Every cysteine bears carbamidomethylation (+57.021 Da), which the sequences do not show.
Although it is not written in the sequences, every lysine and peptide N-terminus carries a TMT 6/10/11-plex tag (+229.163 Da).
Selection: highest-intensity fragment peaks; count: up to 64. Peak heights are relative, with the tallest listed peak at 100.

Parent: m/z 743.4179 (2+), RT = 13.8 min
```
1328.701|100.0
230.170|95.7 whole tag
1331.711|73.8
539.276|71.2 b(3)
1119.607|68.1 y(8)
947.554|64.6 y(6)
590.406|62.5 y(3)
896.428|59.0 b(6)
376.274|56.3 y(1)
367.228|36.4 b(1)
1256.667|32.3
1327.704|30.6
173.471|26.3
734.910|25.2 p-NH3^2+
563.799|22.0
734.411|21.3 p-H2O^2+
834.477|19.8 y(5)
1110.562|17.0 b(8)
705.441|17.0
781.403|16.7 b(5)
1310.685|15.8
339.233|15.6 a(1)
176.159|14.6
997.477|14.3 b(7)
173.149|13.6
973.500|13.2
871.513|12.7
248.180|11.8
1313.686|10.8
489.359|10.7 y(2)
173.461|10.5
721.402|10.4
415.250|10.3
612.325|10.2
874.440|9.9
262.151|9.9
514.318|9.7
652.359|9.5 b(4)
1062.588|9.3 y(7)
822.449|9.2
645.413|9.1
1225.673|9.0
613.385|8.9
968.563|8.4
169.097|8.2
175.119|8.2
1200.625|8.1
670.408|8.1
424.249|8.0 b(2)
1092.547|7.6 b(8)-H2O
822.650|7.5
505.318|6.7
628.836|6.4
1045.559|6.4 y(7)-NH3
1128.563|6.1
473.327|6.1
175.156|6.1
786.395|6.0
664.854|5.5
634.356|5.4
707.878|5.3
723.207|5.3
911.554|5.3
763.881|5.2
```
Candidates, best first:
1. HGDIEDTIK (very strong)
Modifications: only the fixed ones
Calculated monoisotopic mass: 1484.8241 Da
Cleavages seen: 8 of 8
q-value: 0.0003
Precursor neutral mass: 1484.821 Da
Order not shown by the fragments: none

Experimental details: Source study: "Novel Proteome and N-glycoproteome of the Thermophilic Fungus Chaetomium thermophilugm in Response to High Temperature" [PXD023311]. The sample is from Thermochaetoides thermophila. Sample conditions: strain: CGMCC 3.17990; material: mycelium; medium: CCM medium; time: 3 days growth; temperature: 30, 50 and 55 °C mixed in one TMT set; fraction: 4. The digestion used trypsin. Note that the data were acquired on Q Exactive Plus with HCD fragmentation.